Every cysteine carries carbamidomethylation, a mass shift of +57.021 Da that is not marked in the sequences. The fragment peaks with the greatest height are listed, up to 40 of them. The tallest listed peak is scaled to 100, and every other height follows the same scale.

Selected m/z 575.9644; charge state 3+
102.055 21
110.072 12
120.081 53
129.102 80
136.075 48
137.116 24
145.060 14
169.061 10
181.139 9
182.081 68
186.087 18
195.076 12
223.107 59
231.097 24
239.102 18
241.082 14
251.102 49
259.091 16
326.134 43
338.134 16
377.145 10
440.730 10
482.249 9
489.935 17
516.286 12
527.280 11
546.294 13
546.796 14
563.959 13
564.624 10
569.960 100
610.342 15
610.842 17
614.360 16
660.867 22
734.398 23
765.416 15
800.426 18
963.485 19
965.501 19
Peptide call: EEFTKKYGEKRPVD 99%
Modified residues: none; Molecular formula: C77H120N20O25; Mass error: -1.1 ppm; Explained intensity: 46%; Cleavages seen: 7 of 13; Residues whose order the peaks leave open: G8-E9, K10-D14
Peaks accounted for:
  102.06 a1
  120.08 Imm-F
  136.08 Imm-Y
  231.10 a2
  241.08 b2-18
  259.09 b2
  482.25 y8(2+)
  489.94 y12(3+)
  546.29 y9(2+)
  546.80 y9(2+) 13C
  569.96 p-18(3+)
  610.34 y10(2+)
  610.84 y10(2+) 13C
  614.36 y5
  660.87 y11(2+)
  734.40 y12(2+)
  800.43 y7
  963.49 y8

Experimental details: The sample was sourced from Homo sapiens. Conditions of this sample: material: cell lysate; method: SILAC, Q Exactive; silac pair: MCF-10A vs MCF-7. Fragment ions were generated by HCD.